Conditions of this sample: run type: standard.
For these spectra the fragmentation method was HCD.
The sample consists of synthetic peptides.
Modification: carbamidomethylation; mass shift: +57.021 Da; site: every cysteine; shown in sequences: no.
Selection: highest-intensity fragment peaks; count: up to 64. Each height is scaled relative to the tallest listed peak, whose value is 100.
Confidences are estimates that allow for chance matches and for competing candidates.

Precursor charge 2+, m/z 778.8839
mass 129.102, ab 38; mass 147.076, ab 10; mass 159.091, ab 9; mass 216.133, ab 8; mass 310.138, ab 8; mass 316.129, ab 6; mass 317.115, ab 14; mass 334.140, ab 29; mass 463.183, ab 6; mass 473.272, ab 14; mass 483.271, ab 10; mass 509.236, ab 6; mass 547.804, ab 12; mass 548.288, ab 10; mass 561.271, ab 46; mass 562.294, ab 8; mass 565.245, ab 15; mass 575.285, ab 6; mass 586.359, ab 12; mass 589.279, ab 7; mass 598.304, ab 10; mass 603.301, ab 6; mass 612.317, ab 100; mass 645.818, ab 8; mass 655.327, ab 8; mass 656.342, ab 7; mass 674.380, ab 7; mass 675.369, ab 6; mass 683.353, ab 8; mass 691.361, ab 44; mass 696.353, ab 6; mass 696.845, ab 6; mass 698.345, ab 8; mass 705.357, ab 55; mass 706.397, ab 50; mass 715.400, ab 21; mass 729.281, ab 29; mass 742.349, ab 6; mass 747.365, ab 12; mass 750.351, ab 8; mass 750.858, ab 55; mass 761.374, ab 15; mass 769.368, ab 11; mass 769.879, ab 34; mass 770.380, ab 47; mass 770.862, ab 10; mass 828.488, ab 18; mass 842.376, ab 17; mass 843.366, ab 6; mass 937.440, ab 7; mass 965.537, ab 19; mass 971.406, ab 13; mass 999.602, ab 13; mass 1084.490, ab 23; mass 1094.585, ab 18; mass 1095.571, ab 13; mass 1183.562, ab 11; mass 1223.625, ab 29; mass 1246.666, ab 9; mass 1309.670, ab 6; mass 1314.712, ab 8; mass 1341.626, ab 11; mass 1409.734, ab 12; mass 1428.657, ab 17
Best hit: KSSAVLEIHEEWE
Conf.: 0.99
Elemental formula: C69H105N17O24
Precursor mass error: +0.9 ppm
Matched intensity: 55%
Bonds covered: 11 of 12
Measured neutral mass: 1555.753 Da
Residues the ladder does not order: S3-A4
Fragment assignments: 612.317 b11^2; 705.357 b12^2; 770.380 precursor-17^2; 769.879 precursor-18^2; 334.140 y2; 729.281 y5; 1223.625 b11; 1084.490 y8; 715.400 b7; 965.537 b9; 1094.585 b10; 828.488 b8; 842.376 y6; 1428.657 y12; 473.272 b5; 971.406 y7; 586.359 b6; 1409.734 b12; 547.804 b10^2; 1183.562 y9; 1341.626 y11; 483.271 b9^2; 159.091 W immonium; 216.133 b2; 696.353 b12-18^2; 463.183 y3; 696.845 b12-17^2; 316.129 y2-18; 603.301 b11-18^2; 509.236 int. EIHE